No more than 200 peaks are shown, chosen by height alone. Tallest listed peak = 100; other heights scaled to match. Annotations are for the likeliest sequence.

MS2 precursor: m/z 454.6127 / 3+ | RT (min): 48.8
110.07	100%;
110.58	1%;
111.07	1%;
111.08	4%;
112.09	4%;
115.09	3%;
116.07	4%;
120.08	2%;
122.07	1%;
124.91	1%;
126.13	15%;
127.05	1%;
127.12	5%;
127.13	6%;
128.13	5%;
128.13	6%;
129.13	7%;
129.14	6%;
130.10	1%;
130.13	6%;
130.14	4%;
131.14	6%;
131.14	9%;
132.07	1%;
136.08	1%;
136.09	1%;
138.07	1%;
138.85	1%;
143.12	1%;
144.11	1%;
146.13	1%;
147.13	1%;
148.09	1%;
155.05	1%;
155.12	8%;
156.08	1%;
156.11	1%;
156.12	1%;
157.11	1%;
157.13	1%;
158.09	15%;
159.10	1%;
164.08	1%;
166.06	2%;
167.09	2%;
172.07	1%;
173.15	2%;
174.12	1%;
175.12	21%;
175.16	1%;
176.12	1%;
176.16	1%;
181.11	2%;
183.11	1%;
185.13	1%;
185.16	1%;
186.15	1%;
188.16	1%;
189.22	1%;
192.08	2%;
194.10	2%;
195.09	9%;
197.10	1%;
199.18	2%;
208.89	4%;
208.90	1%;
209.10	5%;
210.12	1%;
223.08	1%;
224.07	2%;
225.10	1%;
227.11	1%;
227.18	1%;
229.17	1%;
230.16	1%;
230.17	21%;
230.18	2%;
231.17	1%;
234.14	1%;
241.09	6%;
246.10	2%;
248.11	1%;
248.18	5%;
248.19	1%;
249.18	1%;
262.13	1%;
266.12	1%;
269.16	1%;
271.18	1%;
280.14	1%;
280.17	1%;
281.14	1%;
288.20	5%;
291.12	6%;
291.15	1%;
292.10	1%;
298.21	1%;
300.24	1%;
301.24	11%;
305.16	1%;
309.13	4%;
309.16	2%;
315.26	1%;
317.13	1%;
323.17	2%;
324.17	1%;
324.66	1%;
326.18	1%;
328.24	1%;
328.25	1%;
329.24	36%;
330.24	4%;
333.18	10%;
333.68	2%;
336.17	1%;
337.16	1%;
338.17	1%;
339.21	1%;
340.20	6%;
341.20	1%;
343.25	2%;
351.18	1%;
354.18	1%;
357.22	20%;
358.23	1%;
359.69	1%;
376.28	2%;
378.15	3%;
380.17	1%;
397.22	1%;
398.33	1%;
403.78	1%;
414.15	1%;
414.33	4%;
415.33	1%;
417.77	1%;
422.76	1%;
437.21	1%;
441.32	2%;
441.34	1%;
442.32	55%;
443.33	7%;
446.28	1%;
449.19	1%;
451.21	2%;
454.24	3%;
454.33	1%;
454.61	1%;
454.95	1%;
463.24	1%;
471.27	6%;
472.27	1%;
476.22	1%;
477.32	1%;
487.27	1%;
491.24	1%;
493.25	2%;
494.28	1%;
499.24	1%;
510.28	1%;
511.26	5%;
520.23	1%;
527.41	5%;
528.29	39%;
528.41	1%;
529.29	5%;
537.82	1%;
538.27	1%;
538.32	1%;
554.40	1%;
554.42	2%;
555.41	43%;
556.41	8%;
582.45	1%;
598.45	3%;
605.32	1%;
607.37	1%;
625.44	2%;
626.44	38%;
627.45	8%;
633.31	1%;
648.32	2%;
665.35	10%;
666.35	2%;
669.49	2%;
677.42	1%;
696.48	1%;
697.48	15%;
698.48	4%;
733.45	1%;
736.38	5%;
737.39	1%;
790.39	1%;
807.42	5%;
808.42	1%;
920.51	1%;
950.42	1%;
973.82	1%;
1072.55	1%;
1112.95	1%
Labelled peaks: 175.12 (y1), 288.20 (y2), 357.22 (y3), 471.27 (y4), 528.29 (y5), 665.35 (y6), 333.18 (y6++), 736.38 (y7), 807.42 (y8), 920.51 (y9), 329.24 (b1), 442.32 (b2), 555.41 (b3), 626.44 (b4), 697.48 (b5), 417.77 (b6++), 446.28 (b7++), 537.82 (b9++), 157.11 (y1-H2O), 158.09 (y1-NH3), 271.18 (y2-NH3), 339.21 (y3-H2O), 340.20 (y3-NH3), 510.28 (y5-H2O), 511.26 (y5-NH3), 648.32 (y6-NH3), 324.66 (y6-NH3++), 359.69 (y7-H2O++), 790.39 (y8-NH3), 301.24 (a1), 414.33 (a2), 527.41 (a3), 598.45 (a4), 669.49 (a5), 454.61 (precursor+++), 155.12 (int S(-18.01)L-CO), 157.13 (int IA-CO), 167.09 (int HG-CO), 172.07 (int GN), 181.11 (int AH-CO), 183.11 (int S(-18.01)L), 185.13 (int IA), 195.09 (int HG), 199.18 (int LI-CO), 209.10 (int AH), 223.08 (int GNS(-18.01)-H2O), 227.18 (int LI), 241.09 (int GNS(-18.01)), 266.12 (int AHG), 280.14 (int AAH), 298.21 (int LIA), 309.13 (int HGN), 337.16 (int AAHG), 354.18 (int GNS(-18.01)L), 378.15 (int HGNS(-18.01)), 380.17 (int AHGN), 110.07 (imm. H), 112.09 (imm. R-NH3), 230.17 (tag ion), 126.13 (reporter), 127.12 (reporter), 127.13 (reporter), 128.13 (reporter), 128.13 (reporter), 129.13 (reporter), 129.14 (reporter), 130.13 (reporter), 130.14 (reporter), 131.14 (reporter), 131.14 (reporter), 111.08 (imm. H M+1), 156.12 (int S(-18.01)L-CO M+1), 159.10 (y1-NH3 M+1), 176.12 (y1 M+1), 231.17 (tag ion M+1), 330.24 (b1 M+1), 333.68 (y6++ M+1), 341.20 (y3-NH3 M+1), 358.23 (y3 M+1), 415.33 (a2 M+1), 443.33 (b2 M+1), 454.95 (precursor+++ M+1), 472.27 (y4 M+1), 528.41 (a3 M+1), 529.29 (y5 M+1), 538.32 (b9++ M+1), 556.41 (b3 M+1), 627.45 (b4 M+1), 666.35 (y6 M+1), 698.48 (b5 M+1), 737.39 (y7 M+1), 808.42 (y8 M+1)
Sequences that fit:
1. (+229.16)-VLIAAHGNS(-18.01)LR (confidence 90%)
Formula: C58[13C]4H105N18[15N]O15; Error: +1.5 ppm; Matched intensity: 85%; Bonds covered: 10 of 10; Precursor neutral mass: 1360.816 Da

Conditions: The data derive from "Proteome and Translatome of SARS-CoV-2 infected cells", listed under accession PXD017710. In terms of species, the sample is from Homo sapiens. Experimental condition: run type: fraction series; material: cells; fraction: 8. Digested with trypsin. Fragmentation by HCD; spectra measured on Q Exactive HF.